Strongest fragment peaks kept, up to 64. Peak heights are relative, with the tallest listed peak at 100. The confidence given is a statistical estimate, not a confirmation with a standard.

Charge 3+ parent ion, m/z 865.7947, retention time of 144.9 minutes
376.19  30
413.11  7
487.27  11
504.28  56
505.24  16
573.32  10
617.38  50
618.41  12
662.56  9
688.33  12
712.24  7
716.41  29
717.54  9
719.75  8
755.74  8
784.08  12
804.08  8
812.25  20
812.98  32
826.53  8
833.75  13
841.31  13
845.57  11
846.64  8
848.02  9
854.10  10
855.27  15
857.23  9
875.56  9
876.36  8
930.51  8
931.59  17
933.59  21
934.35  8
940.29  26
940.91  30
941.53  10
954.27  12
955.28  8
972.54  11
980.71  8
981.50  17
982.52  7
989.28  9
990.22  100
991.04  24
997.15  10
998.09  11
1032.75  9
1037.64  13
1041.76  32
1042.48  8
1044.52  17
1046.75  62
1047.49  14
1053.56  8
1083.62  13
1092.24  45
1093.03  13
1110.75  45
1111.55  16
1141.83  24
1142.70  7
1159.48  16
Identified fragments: y1 = 376.19, b4 = 413.11, y2 = 504.28, y2 iso1 = 505.24, y3 = 617.38, y3 iso1 = 618.41, y9^2 = 662.56, b7-H2O = 712.24, y4 = 716.41, y4 iso1 = 717.54, y10^2 = 719.75, y11^2 = 784.08, y12^2 = 812.25, b15^2 = 826.53, b8-H2O = 841.31, y5 = 845.57, b17-H2O^2 = 931.59, y14^2 = 933.59, b17^2 = 940.91, b9 = 972.54, b18^2 = 990.22, y15^2 = 998.09, b19-H2O^2 = 1037.64, y16^2 = 1041.76, b19^2 = 1046.75, y17^2 = 1092.24, b20^2 = 1110.75, y18^2 = 1141.83
Possible sequences:
#1 EAIVTSEELGQDLEHVEVLQK[TMT6plex] (99%)
PTMs: a TMT 6/10/11-plex tag on K21
Molecular formula: C110[13C]4H188N27[15N]O40
Precursor error: -0.7 ppm
Bond coverage: 15 of 20
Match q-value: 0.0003
Organism: Homo sapiens
Residues whose order the peaks leave open: E1-I3, E8-L9, L13-H15

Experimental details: The sample derives from Homo sapiens. enzyme=trypsin. Note that the data were acquired on Orbitrap Fusion with CID fragmentation. Fragment masses are of low resolution, good to about 0.5 m/z.